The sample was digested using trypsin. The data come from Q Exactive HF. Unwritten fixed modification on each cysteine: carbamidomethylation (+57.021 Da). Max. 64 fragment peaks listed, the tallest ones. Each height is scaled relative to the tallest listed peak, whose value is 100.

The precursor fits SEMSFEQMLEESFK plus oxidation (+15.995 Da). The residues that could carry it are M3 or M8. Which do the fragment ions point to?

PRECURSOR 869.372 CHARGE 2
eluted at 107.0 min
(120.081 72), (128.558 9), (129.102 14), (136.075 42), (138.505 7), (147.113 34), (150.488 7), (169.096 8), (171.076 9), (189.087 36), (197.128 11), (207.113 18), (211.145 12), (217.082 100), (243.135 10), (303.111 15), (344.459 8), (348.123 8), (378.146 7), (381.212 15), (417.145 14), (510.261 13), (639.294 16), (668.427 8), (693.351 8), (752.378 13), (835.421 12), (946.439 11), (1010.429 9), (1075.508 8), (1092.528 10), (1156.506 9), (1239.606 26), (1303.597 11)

Modification at M8 explains b3 at 348.123, y9 at 1156.506 and y10 at 1303.597; modification at M3 does not. It sits on M8: SEMSFEQM[Oxidation]LEESFK.

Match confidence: near certain
Identified fragments: 147.113 is y1 +K, 381.212 is y3 +SF, 510.261 is y4 +E, 639.294 is y5 +E, 752.378 is y6 +L, 1156.506 is y9 +EQM[Oxidation], 1303.597 is y10 +F, 217.082 is b2 +SE, 348.123 is b3 +M, 129.102 is y1-H2O, 835.421 is y7-CH4SO, 1010.429 is y8-NH3, 1092.528 is y9-CH4SO, 417.145 is b4-H2O, 189.087 is a2, 243.135 is int LE, 120.081 is immonium F